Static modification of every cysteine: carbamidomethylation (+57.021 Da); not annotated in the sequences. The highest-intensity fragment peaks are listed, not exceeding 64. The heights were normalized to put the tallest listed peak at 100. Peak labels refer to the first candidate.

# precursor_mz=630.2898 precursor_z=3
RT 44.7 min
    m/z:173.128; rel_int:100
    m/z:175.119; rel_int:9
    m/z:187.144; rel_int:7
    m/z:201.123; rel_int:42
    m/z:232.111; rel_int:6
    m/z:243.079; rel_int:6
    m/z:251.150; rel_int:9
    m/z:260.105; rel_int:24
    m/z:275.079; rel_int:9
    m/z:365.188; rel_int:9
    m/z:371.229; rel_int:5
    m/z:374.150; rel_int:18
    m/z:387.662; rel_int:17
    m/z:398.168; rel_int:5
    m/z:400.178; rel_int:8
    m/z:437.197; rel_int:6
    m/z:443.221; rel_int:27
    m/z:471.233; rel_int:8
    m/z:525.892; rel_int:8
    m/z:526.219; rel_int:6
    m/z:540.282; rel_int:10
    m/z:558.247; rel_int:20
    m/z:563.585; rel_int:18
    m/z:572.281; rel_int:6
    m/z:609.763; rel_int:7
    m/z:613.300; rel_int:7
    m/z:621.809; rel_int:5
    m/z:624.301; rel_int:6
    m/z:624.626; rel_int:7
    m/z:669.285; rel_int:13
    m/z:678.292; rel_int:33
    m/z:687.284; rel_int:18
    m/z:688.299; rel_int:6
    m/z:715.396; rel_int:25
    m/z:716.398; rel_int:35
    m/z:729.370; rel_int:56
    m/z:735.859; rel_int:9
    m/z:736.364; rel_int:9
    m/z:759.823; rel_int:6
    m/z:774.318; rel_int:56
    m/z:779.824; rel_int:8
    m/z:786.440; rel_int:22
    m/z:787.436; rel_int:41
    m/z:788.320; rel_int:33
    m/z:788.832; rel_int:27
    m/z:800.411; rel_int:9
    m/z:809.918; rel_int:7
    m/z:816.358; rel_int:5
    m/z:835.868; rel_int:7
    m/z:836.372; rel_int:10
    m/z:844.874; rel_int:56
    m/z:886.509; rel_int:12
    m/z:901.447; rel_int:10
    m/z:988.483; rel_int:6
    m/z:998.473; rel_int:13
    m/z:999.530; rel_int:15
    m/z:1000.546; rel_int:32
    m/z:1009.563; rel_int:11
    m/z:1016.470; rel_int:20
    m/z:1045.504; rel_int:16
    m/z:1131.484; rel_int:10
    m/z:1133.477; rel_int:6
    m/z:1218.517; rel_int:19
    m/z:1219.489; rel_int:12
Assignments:
- a2, 173.128
- y6, 774.318
- y16^2, 844.874
- b2, 201.123
- y13^2, 678.292
- y3, 443.221
- b11, 1016.470
- y4, 558.247
- y12, 1218.517
- y16^3, 563.585
- y5, 687.284
- y6^2, 387.662
- b11-H2O, 998.473
- y16-H2O^2 isotope, 836.372
- y11, 1131.484
- y1, 175.119
- y15^3, 525.892
- int LGYH, 471.233
- y15-NH3^2, 779.824
- y16-H2O^2, 835.868
- y12^2, 609.763
- y14^2, 759.823
- a11, 988.483
- y7^2, 437.197
- b4, 371.229
Suggested sequence: SLLGYHSGGGSVSEDHMR, confident
Modifications: none
Molecular formula: C78H121N25O28S
Precursor mass error: -3.1 ppm
Bonds covered: 12 of 17
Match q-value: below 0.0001

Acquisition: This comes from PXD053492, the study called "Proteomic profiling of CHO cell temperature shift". The sample derives from Cricetulus griseus. Cells were lysed in RIPA buffer with sonication, then digested with trypsin by semi-automated SP3. Peptides were separated by nano C18 reversed-phase LC with a 150 min gradient and analysed by Orbitrap DDA (top 20 HCD) in positive mode. Recorded for this sample: strain: CHO-K1 (monoclonal antibody producing); material: cells; medium: SFM-II; treatment: 37 °C (no shift). Peptides were produced with trypsin as the protease. Instrument used: Orbitrap Eclipse. Fragmentation used: HCD.